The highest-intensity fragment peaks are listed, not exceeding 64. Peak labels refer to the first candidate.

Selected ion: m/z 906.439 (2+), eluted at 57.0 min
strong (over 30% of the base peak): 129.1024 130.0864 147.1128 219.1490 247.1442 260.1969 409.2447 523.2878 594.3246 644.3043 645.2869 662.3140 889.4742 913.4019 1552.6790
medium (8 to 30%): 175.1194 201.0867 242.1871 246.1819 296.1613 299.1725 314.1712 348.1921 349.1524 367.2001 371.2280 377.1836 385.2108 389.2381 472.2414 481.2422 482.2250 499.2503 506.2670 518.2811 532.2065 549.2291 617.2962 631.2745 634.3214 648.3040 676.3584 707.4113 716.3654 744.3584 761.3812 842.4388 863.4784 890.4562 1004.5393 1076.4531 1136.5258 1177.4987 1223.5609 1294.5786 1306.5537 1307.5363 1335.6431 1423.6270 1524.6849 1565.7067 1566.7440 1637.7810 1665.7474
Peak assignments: 147.1128 [y1], 260.1969 [y2], 389.2381 [y3], 518.2811 [y4], 676.3584 [y6], 1004.5393 [y9], 1335.6431 [y12], 1565.7067 [y14], 247.1442 [b2], 348.1921 [b3], 1136.5258 [b10], 1223.5609 [b11], 1294.5786 [b12], 1423.6270 [b13], 1552.6790 [b14], 1665.7474 [b15], 129.1024 [y1-H2O], 130.0864 [y1-NH3], 242.1871 [y2-H2O], 371.2280 [y3-H2O], 219.1490 [a2], 1524.6849 [a14], 201.0867 [int AE]
Rank 1: VFTESEDRTASAEEIK
Confidence: 99%
PTMs: none | Elemental formula: C76H122N20O31 | Monoisotopic mass: 1810.8585 Da | Matched intensity: 47% | Bonds covered: 10 of 15 | Protein's organism: Homo sapiens | Precursor neutral mass: 1810.863 Da | Residues whose order the peaks leave open: V1-F2, S5-D7, R8-A10

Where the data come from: organism=Homo sapiens. Sample conditions: material: cell line; strain: OVCAR3. Digested with trypsin. The fragmentation method was HCD.